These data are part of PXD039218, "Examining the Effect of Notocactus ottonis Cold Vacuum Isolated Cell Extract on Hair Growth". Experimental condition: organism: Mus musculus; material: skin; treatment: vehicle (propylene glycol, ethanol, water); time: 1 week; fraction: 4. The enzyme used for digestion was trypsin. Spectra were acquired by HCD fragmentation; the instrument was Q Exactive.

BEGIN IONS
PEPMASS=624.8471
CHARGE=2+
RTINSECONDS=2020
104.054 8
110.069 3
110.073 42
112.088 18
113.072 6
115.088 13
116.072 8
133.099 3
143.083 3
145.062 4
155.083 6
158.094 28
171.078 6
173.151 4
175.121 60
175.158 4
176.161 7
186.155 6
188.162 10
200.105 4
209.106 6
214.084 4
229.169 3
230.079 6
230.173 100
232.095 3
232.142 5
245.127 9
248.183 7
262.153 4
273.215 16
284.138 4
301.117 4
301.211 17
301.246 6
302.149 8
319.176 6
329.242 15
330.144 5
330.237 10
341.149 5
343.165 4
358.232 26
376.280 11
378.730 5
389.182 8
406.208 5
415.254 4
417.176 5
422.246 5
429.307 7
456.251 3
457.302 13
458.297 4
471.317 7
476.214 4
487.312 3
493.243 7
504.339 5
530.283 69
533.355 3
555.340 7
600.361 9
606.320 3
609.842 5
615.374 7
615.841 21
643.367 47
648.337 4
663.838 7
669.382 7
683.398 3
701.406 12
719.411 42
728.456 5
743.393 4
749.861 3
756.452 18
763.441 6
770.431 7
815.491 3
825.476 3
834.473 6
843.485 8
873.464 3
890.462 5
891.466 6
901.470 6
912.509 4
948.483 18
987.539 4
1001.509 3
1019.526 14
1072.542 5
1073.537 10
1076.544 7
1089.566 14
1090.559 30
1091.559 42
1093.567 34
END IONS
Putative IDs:
#1 (+229.16)-AGGDLLSSGSR - 99%
Modifications: a TMT 6/10/11-plex tag on the N-terminus | Calculated monoisotopic mass: 1247.6673 Da | Error: +9.9 ppm | Explained intensity: 56% | From protein: Keratin, type II cuticular Hb4 (Krt84, Q99M73) | Location: 542-552 | Neutral mass: 1247.680 Da
Interpreted peaks: 112.088: R-NH3 immonium, 145.062: internal SG, 158.094: y1-NH3, 175.121: y1, 214.084: internal SSG-H2O, 230.079: internal GGD, 230.173: tag ion, 232.095: internal SSG, 245.127: y2-NH3, 262.153: y2, 273.215: a1, 301.211: b1, 302.149: y3-NH3, 319.176: y3, 330.237: a2, 343.165: internal GGDL, 358.232: b2, 389.182: y4-NH3, 406.208: y4, 415.254: b3, 476.214: y5-NH3, 493.243: y5, 530.283: b4, 606.320: y6, 615.374: a5, 615.841: p-H2O²⁺, 643.367: b5, 701.406: y7-H2O, 719.411: y7, 728.456: a6, 756.452: b6, 815.491: a7, 825.476: b7-H2O, 843.485: b7, 891.466: y9, 912.509: b8-H2O, 948.483: y10, 987.539: b9